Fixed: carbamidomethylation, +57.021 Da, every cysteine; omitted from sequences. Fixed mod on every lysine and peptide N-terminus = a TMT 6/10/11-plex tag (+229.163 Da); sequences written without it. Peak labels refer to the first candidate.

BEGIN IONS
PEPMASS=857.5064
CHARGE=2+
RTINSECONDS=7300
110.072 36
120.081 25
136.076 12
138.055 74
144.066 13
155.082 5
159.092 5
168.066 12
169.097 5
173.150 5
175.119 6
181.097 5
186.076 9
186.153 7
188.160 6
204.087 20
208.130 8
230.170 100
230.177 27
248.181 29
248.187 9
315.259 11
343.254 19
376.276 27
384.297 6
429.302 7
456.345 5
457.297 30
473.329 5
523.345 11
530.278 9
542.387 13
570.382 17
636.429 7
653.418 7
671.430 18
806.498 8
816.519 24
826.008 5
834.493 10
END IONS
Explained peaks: y1 +K = 376.276, y2 +F = 523.345, y3 +L = 636.429, b1 +L = 343.254, b2 +N = 457.297, b3 +I = 570.382, b4 +T = 671.430, b5 +Y = 834.493, y5-CH4SO = 816.519, b4-H2O = 653.418, a1 = 315.259, a2 = 429.302, a3 = 542.387, a5 = 806.498, imm. F = 120.081, imm. Y = 136.076, whole tag = 230.170
Interpretation: LNITYPM[+15.9949]LFK
ID confidence: 99%
Mods: oxidation on M7
Theoretical neutral mass: 1712.9941 Da
Explained intensity: 53%
Bond coverage: 8 of 9
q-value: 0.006
Measured neutral mass: 1712.998 Da

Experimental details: Species of origin: Homo sapiens. Human cells were infected with SARS-CoV-2 and their proteome and translatome were profiled at 2, 6, 10 and 24 hours after infection. Samples were multiplexed with TMT labelling, with a bridge channel of control sample, and the pooled multiplex was fractionated by high-pH reversed-phase chromatography. Recorded for this sample: run type: fraction series; material: cells; fraction: 8. Proteins were digested with trypsin. Instrument: Q Exactive HF, HCD.